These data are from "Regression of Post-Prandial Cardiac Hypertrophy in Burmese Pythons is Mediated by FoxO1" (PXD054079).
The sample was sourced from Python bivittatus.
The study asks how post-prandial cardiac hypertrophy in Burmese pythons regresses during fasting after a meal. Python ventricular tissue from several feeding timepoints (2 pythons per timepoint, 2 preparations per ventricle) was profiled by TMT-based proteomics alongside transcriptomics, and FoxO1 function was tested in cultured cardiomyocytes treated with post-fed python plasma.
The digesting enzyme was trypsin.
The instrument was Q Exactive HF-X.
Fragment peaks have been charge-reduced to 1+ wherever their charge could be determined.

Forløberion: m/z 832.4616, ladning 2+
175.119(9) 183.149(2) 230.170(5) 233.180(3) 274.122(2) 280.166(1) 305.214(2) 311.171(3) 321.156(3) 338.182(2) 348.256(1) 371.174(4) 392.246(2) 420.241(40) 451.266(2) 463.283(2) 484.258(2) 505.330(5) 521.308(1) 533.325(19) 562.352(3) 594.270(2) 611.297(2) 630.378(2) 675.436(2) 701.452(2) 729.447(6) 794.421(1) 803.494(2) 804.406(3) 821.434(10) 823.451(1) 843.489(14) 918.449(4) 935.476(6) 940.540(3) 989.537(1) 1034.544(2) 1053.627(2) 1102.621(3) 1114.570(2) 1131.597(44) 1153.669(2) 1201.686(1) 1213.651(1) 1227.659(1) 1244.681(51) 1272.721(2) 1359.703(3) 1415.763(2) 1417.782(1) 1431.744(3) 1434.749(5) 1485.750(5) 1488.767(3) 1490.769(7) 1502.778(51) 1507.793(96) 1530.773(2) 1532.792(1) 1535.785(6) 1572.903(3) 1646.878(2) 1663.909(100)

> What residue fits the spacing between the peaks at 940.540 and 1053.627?
gap=113.087; residue=leucine or isoleucine (L/I); residue mass=113.084

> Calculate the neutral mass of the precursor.
Using (m/z − 1.00728) × 2, the mass is 1662.909 Da.

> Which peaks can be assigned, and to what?
ion	m/z
y1 +R	175.119
y2 +Y	338.182
y3 +I	451.266
y4 +C(cam)	611.297
y6 +PI	821.434
y7 +N	935.476
y8 +V	1034.544
y9 +P	1131.597
y10 +I	1244.681
b1 +(tmtpro)-D	420.241
b2 +I	533.325
b3 +P	630.378
b4 +V	729.447
b5 +N	843.489
b6 +P	940.540
b7 +I	1053.627
b8 +C(cam)	1213.651
y2-NH3	321.156
y4-NH3	594.270
y6-NH3	804.406
y7-NH3	918.449
y9-NH3	1114.570
y10-NH3	1227.659
a1	392.246
a2	505.330
a4	701.452
p-H2O²⁺	823.451
p	1663.909
internal IC(cam)	274.122
internal PVN	311.171
internal PIC(cam)	371.174
internal PIC(cam)I	484.258
internal PVNPI	521.308
intact tag	305.214

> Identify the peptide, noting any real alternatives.
(tmtpro)-DIPVNPIC(cam)IYR - 0.99

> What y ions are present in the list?
y1, y2, y3, y4, y6, y7, y8, y9 and y10.

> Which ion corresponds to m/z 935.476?
It is y7 at m/z 935.476: the last 7 residues (NPICIYR), charge 1+.

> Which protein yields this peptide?
Antithrombin-III (SERPINC1, A0A9F2KUX5), residues 32 to 42.

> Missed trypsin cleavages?
It has none.